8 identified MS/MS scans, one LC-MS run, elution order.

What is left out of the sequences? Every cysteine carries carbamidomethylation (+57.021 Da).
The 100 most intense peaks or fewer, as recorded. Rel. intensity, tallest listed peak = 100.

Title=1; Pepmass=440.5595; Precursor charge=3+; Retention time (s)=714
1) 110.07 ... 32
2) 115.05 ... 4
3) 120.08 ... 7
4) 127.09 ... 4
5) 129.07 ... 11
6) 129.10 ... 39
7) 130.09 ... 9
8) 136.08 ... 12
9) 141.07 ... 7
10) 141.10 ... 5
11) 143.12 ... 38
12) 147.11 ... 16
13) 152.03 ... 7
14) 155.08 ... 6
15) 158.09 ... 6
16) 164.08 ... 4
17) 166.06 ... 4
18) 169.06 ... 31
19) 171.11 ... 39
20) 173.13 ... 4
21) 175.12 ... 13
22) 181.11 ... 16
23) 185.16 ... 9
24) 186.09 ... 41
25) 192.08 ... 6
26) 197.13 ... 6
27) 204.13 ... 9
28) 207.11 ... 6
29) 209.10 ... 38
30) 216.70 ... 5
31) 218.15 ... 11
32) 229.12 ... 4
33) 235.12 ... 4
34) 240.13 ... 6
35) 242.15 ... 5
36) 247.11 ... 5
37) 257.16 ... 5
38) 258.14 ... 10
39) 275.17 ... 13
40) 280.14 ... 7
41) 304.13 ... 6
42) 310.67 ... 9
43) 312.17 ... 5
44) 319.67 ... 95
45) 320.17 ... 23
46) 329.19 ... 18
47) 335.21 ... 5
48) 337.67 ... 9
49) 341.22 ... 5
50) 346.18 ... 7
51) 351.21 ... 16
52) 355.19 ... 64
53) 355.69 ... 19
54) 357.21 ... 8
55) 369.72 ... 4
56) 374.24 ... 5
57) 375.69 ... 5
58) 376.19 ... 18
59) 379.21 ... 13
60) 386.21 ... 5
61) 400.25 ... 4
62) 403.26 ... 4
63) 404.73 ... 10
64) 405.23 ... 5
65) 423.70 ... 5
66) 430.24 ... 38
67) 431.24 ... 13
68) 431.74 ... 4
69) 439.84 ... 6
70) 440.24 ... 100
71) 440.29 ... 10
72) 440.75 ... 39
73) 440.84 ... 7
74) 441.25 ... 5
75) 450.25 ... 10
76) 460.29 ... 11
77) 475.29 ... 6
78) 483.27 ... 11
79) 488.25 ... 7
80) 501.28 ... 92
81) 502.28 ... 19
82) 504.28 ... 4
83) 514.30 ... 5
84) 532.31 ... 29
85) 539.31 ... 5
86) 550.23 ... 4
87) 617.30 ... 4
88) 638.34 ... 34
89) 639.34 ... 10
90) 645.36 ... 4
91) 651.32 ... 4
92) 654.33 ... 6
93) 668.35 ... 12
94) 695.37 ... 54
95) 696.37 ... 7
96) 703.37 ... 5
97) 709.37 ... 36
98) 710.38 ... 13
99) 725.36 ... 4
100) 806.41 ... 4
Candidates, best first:
#1 KIDMENEK(+114.04)AK (probable)
Backbone bonds with an ion: 6 of 9 | Stretches of unproven order: K1-D3, N6-E7
Assigned peaks: 147.11 y1, 218.15 y2, 460.29 y3, 703.37 y5, 357.21 b3, 488.25 b4, 617.30 b5, 129.10 y1-H2O, 130.09 y1-NH3

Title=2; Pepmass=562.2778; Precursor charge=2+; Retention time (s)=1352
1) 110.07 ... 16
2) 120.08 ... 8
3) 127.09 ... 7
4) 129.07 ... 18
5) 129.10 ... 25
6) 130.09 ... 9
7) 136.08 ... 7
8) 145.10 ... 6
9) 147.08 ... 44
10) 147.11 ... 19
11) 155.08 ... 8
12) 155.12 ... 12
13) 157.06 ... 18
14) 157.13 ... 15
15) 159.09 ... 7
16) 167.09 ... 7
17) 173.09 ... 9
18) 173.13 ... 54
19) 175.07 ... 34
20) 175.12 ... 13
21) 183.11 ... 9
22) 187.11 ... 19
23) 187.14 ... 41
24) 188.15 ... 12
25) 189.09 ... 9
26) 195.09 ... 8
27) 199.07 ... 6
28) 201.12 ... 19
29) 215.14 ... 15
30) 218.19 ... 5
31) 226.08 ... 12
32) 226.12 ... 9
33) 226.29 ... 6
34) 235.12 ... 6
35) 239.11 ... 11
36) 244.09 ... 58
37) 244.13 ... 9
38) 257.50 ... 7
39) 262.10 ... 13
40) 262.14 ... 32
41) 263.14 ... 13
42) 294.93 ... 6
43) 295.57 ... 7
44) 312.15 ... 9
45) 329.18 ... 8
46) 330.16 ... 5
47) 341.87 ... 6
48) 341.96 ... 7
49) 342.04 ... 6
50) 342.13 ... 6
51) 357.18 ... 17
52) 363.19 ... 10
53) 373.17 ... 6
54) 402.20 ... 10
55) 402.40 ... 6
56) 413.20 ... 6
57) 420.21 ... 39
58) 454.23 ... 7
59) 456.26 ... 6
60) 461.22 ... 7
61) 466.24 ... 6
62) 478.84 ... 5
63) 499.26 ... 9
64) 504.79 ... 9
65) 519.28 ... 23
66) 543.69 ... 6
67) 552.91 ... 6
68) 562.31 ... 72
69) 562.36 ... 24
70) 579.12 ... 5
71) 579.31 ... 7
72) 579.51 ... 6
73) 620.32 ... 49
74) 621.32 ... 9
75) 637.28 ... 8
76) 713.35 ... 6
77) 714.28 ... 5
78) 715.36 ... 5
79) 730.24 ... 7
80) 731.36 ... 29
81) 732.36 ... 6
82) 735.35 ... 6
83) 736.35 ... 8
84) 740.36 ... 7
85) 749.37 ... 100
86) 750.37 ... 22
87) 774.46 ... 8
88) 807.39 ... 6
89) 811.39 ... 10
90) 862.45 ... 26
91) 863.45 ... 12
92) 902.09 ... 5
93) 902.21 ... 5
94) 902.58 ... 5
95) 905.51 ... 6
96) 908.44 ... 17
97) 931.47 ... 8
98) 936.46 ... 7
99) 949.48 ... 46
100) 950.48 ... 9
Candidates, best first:
#1 SSSIETVGTDK (secure)
Backbone bonds with an ion: 9 of 10 | Stretches of unproven order: none
Assigned peaks: 147.11 y1, 262.14 y2, 363.19 y3, 420.21 y4, 519.28 y5, 620.32 y6, 749.37 y7, 862.45 y8, 949.48 y9, 175.07 b2, 262.10 b3, 129.10 y1-H2O, 130.09 y1-NH3, 244.13 y2-H2O, 402.20 y4-H2O, 731.36 y7-H2O, 931.47 y9-H2O, 466.24 y9-H2O^2, 157.06 b2-H2O, 244.09 b3-H2O, 357.18 b4-H2O, 147.08 a2, 173.13 int(SI-CO), 183.11 int(SI-H2O), 201.12 int(SI), 312.15 int(SIE-H2O), 330.16 int(SIE), 373.17 int(VGTD), 263.14 y2 iso1, 621.32 y6 iso1, 732.36 y7-H2O iso1, 750.37 y7 iso1, 863.45 y8 iso1, 950.48 y9 iso1

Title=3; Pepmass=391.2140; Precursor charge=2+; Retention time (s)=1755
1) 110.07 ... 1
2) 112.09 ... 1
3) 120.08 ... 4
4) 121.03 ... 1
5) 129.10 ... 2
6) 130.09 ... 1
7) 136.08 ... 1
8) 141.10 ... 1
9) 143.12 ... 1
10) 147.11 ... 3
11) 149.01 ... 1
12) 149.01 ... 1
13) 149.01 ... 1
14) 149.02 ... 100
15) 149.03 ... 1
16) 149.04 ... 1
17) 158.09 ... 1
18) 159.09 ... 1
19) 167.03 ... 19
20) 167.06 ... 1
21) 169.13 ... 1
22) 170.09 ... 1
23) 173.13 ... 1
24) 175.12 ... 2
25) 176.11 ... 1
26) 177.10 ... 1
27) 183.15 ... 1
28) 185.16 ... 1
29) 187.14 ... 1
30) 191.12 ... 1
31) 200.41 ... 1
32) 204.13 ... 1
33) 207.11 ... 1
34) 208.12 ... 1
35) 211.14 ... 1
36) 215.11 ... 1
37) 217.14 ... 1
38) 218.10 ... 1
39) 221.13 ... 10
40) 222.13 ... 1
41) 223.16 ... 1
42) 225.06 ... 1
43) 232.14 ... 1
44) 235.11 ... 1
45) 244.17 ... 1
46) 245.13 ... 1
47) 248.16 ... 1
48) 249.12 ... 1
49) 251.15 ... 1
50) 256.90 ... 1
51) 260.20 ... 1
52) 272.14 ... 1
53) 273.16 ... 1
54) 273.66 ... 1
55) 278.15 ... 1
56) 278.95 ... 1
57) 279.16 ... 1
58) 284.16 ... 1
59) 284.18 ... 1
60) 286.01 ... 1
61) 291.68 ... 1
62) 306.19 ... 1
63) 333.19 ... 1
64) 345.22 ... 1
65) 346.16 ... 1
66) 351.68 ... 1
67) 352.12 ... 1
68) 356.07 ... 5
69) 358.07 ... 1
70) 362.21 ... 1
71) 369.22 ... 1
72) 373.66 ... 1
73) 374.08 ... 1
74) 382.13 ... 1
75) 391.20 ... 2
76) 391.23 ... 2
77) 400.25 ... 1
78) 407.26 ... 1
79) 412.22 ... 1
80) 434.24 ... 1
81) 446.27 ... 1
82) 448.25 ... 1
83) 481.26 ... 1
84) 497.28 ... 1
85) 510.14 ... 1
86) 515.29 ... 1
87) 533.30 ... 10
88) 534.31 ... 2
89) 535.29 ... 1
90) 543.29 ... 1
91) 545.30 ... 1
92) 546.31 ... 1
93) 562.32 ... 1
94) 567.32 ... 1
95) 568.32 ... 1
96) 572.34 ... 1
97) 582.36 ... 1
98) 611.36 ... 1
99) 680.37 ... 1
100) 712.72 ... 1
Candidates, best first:
#1 TFSTIGR (secure)
Backbone bonds with an ion: 6 of 6 | Stretches of unproven order: none
Assigned peaks: 175.12 y1, 232.14 y2, 345.22 y3, 446.27 y4, 533.30 y5, 680.37 y6, 249.12 b2, 158.09 y1-NH3, 215.11 y2-NH3, 515.29 y5-H2O, 221.13 a2, 112.09 imm R-NH3, 120.08 imm F, 222.13 a2 iso1, 534.31 y5 iso1

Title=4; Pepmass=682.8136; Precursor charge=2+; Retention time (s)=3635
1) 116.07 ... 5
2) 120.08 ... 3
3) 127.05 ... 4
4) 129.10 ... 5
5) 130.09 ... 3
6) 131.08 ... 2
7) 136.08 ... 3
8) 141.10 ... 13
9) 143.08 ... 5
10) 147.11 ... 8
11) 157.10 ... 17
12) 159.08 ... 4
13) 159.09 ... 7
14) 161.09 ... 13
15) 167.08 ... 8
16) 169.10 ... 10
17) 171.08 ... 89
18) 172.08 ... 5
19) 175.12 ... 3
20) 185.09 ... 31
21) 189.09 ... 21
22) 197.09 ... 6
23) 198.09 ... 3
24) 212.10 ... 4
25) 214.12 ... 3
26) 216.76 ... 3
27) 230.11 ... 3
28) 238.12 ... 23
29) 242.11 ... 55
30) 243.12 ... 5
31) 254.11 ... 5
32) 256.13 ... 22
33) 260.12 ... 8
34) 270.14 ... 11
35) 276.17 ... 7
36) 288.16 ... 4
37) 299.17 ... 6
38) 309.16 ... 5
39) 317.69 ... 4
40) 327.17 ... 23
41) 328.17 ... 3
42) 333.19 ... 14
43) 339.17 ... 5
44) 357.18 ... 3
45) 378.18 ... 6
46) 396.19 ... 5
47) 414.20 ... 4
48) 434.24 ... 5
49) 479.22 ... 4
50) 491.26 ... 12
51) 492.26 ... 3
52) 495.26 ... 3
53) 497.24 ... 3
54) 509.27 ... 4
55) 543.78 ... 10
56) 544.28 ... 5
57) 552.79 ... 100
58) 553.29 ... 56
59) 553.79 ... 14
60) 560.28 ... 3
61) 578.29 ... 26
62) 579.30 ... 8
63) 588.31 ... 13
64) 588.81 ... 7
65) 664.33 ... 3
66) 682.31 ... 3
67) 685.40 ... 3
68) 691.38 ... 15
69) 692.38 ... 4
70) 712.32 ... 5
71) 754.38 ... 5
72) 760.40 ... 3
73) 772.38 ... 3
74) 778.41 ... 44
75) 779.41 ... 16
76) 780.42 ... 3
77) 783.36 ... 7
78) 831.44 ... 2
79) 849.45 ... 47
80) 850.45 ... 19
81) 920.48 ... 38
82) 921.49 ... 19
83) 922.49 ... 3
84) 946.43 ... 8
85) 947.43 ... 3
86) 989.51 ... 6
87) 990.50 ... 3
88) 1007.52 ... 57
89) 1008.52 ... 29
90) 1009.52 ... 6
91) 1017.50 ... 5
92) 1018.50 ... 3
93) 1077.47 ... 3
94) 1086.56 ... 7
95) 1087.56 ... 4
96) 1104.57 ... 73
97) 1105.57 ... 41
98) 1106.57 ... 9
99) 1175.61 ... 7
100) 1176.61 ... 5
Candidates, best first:
#1 SSLMYAYASDTR (probable)
Backbone bonds with an ion: 6 of 11 | Stretches of unproven order: S1-L3, Y7-D10
Assigned peaks: 175.12 y1, 276.17 y2, 712.32 y6, 783.36 y7, 946.43 y8, 1077.47 y9, 288.16 b3, 270.14 b3-H2O, 136.08 imm Y, 947.43 y8 iso1
Looks chimeric with: TSAPSAASLSGTWK (2+, m/z 682.35): 147.11 y1, 189.09 b2, 260.12 b3, 333.19 y2, 357.18 b4, 434.24 y3, 491.26 y4, 578.29 y5, 691.38 y6, 778.41 y7, 849.45 y8, 920.48 y9, 1007.52 y10, 1104.57 y11, 1175.61 y12

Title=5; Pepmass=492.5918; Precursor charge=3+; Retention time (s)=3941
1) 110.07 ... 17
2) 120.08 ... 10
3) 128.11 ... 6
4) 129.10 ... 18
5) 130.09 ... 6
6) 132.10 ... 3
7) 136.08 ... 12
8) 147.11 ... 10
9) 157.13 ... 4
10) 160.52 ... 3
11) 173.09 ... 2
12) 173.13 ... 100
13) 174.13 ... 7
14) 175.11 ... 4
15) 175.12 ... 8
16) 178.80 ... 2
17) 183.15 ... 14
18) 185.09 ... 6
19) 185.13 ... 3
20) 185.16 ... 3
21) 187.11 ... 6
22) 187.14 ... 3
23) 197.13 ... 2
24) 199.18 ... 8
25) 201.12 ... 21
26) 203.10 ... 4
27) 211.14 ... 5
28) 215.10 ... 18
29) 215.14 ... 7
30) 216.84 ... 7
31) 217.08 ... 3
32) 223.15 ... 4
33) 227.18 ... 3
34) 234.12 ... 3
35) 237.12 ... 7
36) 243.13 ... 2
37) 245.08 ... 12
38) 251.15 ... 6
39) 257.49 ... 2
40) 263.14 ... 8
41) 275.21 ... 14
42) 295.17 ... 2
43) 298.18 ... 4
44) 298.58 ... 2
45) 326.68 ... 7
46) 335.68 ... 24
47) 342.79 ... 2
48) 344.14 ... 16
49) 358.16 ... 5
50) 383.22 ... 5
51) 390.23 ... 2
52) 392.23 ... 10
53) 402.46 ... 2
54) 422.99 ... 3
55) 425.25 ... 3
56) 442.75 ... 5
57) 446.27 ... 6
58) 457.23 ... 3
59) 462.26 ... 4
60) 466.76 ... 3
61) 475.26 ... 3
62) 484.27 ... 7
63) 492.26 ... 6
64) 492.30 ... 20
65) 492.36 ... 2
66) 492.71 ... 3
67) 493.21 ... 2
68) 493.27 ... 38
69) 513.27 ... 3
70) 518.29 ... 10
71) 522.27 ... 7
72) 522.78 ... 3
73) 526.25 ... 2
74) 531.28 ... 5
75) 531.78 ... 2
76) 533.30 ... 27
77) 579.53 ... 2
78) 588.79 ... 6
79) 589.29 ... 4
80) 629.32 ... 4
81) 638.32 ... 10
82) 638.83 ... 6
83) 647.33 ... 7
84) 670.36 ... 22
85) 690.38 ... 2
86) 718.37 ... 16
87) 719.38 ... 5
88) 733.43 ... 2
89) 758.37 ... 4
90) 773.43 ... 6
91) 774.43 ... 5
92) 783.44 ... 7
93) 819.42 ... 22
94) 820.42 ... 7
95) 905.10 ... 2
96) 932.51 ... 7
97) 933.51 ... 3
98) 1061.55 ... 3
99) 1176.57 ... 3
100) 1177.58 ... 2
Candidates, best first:
#1 SIVDELTAEGADKK (secure)
Backbone bonds with an ion: 11 of 13 | Stretches of unproven order: S1-I2, G10-A11
Assigned peaks: 147.11 y1, 275.21 y2, 390.23 y3, 518.29 y5, 647.33 y6, 718.37 y7, 819.42 y8, 932.51 y9, 466.76 y9^2, 1061.55 y10, 531.28 y10^2, 1176.57 y11, 588.79 y11^2, 638.32 y12^2, 201.12 b2, 129.10 y1-H2O, 130.09 y1-NH3, 187.11 y3-NH3^2, 629.32 y6-H2O, 522.27 y10-H2O^2, 526.25 b5-H2O, 173.13 a2, 344.14 int(VDE), 358.16 int(DEL), 457.23 int(IVDE), 174.13 a2 iso1, 522.78 y10-H2O^2 iso1, 531.78 y10^2 iso1, 589.29 y11^2 iso1, 638.83 y12^2 iso1, 719.38 y7 iso1, 820.42 y8 iso1, 933.51 y9 iso1, 1177.58 y11 iso1

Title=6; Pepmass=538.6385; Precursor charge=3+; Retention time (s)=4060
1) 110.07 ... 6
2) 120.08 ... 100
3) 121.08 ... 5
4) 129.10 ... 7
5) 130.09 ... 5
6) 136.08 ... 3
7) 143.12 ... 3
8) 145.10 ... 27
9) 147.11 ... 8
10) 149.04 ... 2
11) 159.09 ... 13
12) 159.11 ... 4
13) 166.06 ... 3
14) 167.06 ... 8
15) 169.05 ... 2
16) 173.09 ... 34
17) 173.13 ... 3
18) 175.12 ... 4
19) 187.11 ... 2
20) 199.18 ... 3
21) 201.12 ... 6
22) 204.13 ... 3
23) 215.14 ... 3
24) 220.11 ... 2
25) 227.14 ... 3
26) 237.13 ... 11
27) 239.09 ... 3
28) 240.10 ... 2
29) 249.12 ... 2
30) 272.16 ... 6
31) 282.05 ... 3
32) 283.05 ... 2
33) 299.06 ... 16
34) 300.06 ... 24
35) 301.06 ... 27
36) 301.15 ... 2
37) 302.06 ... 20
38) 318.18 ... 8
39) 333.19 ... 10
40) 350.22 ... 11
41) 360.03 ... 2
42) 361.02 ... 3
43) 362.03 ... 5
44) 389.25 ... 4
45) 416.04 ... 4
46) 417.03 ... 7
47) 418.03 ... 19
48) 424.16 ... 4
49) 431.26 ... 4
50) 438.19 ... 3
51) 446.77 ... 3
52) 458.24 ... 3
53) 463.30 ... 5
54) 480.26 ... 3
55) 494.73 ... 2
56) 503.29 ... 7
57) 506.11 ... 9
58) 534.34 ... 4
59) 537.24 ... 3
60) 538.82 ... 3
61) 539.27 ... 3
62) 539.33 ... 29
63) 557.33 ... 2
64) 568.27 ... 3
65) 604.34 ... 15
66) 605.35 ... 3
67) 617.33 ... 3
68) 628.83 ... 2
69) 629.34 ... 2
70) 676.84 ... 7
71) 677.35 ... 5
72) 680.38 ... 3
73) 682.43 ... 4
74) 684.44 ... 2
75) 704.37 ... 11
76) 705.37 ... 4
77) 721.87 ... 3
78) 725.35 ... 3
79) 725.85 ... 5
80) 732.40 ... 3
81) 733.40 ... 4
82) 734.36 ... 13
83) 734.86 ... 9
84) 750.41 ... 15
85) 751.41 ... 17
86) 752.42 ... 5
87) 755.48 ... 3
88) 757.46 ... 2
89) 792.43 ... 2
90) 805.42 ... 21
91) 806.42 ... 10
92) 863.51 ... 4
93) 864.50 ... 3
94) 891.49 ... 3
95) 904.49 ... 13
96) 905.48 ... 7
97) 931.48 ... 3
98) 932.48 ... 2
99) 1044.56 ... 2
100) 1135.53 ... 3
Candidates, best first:
#1 VHLIATDIFTNK(+114.04)K (secure)
Backbone bonds with an ion: 10 of 12 | Stretches of unproven order: V1-H2, T6-D7
Assigned peaks: 147.11 y1, 389.25 y2, 503.29 y3, 604.34 y4, 751.41 y5, 864.50 y6, 237.13 b2, 350.22 b3, 463.30 b4, 534.34 b5, 750.41 b7, 129.10 y1-H2O, 130.09 y1-NH3, 733.40 y5-H2O, 732.40 b7-H2O, 458.24 int(TNK(+114.04)), 110.07 imm H, 120.08 imm F, 121.08 imm F iso1, 605.35 y4 iso1, 752.42 y5 iso1

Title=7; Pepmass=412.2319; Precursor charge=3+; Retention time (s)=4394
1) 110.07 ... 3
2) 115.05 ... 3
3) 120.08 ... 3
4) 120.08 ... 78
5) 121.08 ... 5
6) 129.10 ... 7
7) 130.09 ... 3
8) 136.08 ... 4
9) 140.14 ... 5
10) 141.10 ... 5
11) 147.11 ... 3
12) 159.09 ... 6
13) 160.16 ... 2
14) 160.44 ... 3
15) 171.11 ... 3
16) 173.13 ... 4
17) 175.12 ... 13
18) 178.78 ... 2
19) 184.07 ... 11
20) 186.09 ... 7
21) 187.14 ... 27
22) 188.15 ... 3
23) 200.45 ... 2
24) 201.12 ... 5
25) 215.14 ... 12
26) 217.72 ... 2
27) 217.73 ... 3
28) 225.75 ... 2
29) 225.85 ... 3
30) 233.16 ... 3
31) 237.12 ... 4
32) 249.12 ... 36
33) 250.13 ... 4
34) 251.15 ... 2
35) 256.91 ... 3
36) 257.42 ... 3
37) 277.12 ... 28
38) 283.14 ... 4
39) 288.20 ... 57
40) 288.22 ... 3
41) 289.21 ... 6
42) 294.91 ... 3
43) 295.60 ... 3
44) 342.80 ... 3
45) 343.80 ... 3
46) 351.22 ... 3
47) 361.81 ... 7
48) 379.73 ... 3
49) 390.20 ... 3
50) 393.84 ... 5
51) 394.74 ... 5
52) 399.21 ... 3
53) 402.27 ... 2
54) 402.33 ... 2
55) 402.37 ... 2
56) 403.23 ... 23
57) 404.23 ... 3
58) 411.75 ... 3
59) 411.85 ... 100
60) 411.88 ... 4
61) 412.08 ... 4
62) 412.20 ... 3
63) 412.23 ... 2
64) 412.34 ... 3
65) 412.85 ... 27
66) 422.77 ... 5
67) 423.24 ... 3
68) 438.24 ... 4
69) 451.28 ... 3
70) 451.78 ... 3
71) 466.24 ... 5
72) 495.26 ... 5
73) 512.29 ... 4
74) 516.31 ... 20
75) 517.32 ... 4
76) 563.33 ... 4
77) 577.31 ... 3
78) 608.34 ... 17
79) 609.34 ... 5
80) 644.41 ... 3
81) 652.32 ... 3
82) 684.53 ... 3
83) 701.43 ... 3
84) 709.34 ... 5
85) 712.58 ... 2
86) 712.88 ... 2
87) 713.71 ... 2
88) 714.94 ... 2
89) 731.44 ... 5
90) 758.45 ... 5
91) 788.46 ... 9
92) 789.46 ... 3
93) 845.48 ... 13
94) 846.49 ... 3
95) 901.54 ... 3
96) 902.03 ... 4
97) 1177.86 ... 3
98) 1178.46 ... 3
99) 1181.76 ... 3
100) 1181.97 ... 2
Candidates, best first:
#1 FEISK(+114.04)LDLR (secure)
Backbone bonds with an ion: 7 of 8 | Stretches of unproven order: F1-E2
Assigned peaks: 175.12 y1, 288.20 y2, 403.23 y3, 516.31 y4, 758.45 y5, 379.73 y5^2, 845.48 y6, 423.24 y6^2, 277.12 b2, 390.20 b3, 249.12 a2, 173.13 int(IS-CO), 201.12 int(IS), 120.08 imm F, 121.08 imm F iso1, 250.13 a2 iso1, 289.21 y2 iso1, 404.23 y3 iso1, 517.32 y4 iso1, 846.49 y6 iso1

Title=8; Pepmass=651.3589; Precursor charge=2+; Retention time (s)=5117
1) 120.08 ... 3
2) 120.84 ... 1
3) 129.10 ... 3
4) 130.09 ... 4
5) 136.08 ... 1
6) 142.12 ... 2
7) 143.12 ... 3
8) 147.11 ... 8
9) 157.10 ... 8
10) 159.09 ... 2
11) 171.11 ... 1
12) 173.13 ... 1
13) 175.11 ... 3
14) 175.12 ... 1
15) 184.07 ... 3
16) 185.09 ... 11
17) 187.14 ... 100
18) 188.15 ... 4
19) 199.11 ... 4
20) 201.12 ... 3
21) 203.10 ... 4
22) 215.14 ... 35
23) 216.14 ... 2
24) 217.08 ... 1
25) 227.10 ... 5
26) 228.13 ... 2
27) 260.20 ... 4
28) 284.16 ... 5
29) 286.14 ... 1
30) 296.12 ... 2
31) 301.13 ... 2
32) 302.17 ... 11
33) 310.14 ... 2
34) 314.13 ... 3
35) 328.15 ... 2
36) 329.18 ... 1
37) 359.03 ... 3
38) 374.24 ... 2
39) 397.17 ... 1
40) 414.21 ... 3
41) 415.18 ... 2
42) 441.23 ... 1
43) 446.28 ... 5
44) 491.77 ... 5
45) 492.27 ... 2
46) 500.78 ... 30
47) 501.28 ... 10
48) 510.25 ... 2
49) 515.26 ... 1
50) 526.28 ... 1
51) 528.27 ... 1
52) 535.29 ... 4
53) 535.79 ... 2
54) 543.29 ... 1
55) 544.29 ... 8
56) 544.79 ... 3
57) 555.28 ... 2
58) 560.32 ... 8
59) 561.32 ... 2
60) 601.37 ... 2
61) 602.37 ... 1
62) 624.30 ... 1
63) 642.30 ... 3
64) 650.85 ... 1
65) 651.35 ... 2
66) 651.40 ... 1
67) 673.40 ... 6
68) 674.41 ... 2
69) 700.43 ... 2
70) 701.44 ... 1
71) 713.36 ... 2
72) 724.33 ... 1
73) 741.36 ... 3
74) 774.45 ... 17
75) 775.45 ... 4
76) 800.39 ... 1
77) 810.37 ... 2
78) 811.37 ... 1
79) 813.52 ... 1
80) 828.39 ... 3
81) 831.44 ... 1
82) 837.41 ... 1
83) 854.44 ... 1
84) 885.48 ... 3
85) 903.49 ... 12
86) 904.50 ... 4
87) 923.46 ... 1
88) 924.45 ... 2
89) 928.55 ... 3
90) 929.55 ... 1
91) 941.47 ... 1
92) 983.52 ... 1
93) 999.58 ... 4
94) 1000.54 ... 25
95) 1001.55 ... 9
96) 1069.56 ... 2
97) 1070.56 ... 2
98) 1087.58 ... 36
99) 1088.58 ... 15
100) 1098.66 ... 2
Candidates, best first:
#1 TISPETLNWLK (secure)
Backbone bonds with an ion: 9 of 10 | Stretches of unproven order: T1-I2
Assigned peaks: 147.11 y1, 260.20 y2, 446.28 y3, 560.32 y4, 673.40 y5, 774.45 y6, 903.49 y7, 1000.54 y8, 500.78 y8^2, 1087.58 y9, 544.29 y9^2, 215.14 b2, 302.17 b3, 528.27 b5, 129.10 y1-H2O, 130.09 y1-NH3, 543.29 y4-NH3, 885.48 y7-H2O, 983.52 y8-NH3, 491.77 y8-H2O^2, 1069.56 y9-H2O, 1070.56 y9-NH3, 535.29 y9-H2O^2, 284.16 b3-H2O, 510.25 b5-H2O, 187.14 a2, 157.10 int(SP-CO), 173.13 int(IS-CO), 185.09 int(SP), 199.11 int(PE-CO), 201.12 int(IS), 227.10 int(PE), 228.13 int(LN), 296.12 int(SPE-H2O), 301.13 int(NW), 310.14 int(PET-H2O), 314.13 int(SPE), 328.15 int(PET), 329.18 int(TLN), 414.21 int(LNW), 415.18 int(SPET), 441.23 int(PETL), 515.26 int(TLNW), 555.28 int(PETLN), 741.36 int(PETLNW), 159.09 imm W, 188.15 a2 iso1, 216.14 b2 iso1, 492.27 y8-H2O^2 iso1, 501.28 y8^2 iso1, 535.79 y9-H2O^2 iso1, 544.79 y9^2 iso1, 561.32 y4 iso1, 674.41 y5 iso1, 775.45 y6 iso1, 904.50 y7 iso1, 1001.55 y8 iso1, 1088.58 y9 iso1

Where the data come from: Sample: Phaffia rhodozyma. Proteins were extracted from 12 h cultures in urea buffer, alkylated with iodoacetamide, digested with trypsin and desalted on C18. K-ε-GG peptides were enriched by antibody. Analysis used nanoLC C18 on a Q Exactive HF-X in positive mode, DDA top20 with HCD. Conditions of this sample: strain: CBS 6938; genotype: wild type; material: cells; time: 12 h culture; extract: K-ε-GG ubiquitin remnant peptide enrichment. Digestion enzyme: trypsin. Measured on Q Exactive HF-X (HCD).